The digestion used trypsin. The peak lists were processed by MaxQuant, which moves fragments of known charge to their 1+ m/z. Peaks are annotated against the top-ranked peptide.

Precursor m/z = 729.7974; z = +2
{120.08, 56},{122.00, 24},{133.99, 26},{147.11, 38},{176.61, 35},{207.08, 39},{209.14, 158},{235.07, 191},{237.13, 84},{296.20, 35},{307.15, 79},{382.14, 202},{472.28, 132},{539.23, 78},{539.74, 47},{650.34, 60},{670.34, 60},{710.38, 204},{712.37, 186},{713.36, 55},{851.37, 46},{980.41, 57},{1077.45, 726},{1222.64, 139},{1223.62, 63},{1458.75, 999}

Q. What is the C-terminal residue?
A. Lysine [K].

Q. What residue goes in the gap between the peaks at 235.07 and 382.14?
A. The residue mass of phenylalanine (F) is 147.07, which matches the gap of 147.07.

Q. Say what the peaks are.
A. immonium F 120.08 | y1 147.11 | a2 207.08 | b2 235.07 | y2 307.15 | b3 382.14 | y9++ 539.23 | y7 851.37 | y8 980.41 | y9 1077.45

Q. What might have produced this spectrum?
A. M(+15.99)SFPEDNDSIC(+57.02)K
Assignment confidence: very high, 99%

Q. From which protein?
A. Pulmonary surfactant-associated protein B (LOC113497828, A0A7E5VYH6, Trichoplusia ni), residues 208 to 219.

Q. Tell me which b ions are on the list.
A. b2 and b3.

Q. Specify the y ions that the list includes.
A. y1, y2, y7, y8 and y9.